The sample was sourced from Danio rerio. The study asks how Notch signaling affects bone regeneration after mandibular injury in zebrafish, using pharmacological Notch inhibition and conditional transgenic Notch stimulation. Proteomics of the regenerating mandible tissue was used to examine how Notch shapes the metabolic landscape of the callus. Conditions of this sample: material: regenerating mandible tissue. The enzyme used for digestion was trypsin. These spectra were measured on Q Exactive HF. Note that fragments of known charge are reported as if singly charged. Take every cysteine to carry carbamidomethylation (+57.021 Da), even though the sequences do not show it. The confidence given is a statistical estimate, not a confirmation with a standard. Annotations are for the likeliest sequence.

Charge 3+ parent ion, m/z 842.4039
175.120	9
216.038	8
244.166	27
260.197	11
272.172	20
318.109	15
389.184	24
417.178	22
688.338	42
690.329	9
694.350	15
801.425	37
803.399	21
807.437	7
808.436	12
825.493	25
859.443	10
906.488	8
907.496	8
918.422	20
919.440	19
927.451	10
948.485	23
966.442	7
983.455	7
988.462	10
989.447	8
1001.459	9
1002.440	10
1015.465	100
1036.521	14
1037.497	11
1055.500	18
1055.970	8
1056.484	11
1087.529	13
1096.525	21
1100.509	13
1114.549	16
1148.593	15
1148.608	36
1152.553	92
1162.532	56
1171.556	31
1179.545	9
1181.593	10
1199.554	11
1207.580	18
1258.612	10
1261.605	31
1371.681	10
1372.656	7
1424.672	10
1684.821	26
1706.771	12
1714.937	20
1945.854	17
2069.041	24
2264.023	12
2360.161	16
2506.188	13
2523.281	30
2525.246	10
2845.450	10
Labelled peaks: {"175.120": "y1 +R", "272.172": "y2 +P", "688.338": "y6", "801.425": "y7 +L", "948.485": "y8 +F", "1207.580": "y11 +GDS", "1001.459": "b10", "1114.549": "b11 +L", "1171.556": "b12 +G", "919.440": "b18 2+", "694.350": "b7-H2O", "983.455": "b10-H2O", "1096.525": "b11-H2O", "1706.771": "b17-H2O", "417.178": "internal NNST"}
Leading candidate: TSSLVHSDSSLGFGDSFLNNSTPR [90%]
PTMs: none
Elemental formula: C107H165N31O40
Calculated mass: 2524.1830 Da
Explained intensity: 25%
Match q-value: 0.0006
Species: Danio rerio